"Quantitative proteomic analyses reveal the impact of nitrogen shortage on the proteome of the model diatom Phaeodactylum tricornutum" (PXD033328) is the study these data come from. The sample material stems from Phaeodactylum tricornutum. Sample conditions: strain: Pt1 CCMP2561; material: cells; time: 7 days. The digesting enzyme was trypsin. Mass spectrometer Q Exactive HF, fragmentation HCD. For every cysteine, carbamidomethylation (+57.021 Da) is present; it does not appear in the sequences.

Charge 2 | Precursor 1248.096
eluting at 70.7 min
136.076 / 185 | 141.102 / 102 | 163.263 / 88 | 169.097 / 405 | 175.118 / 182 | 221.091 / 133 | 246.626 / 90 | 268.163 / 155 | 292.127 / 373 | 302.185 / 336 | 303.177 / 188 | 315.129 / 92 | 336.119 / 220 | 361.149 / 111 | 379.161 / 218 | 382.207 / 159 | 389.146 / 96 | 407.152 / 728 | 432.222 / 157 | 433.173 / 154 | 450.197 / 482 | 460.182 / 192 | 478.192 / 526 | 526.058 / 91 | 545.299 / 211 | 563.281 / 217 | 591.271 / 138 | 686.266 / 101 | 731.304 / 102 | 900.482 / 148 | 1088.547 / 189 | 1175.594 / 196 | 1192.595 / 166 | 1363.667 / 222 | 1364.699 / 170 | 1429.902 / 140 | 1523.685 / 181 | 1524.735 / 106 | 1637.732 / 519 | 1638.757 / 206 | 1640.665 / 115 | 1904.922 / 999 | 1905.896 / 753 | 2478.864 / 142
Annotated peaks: 175.118 [y1], 303.177 [y3], 432.222 [y4], 545.299 [y5], 900.482 [y9], 1088.547 [y11], 1175.594 [y12], 1363.667 [y14], 1523.685 [y15], 1637.732 [y16], 1904.922 [y19], 407.152 [b4], 478.192 [b5], 591.271 [b6], 389.146 [b4-H2O], 460.182 [b5-H2O], 379.161 [a4], 450.197 [a5], 563.281 [a6], 141.102 [int(PA-CO)], 169.097 [int(PA)], 221.091 [int(GY)], 268.163 [int(PAV)], 292.127 [int(GYA)], 336.119 [int(N(+0.98)GY)], 382.207 [int(PAVN)], 136.076 [imm Y]
Shortlist: {"AN(+0.98)GYAIPAVNCTSSSTANAVLEAGR": "95%"}
Modified residues: deamidation on N2
Elemental formula: C103H167N31O39S
Theoretical neutral mass: 2494.1758 Da
Intensity explained: 72%
Cleavages seen: 13 of 24
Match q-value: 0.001
From protein: fructose-bisphosphate aldolase (Fba3, B7G4R3)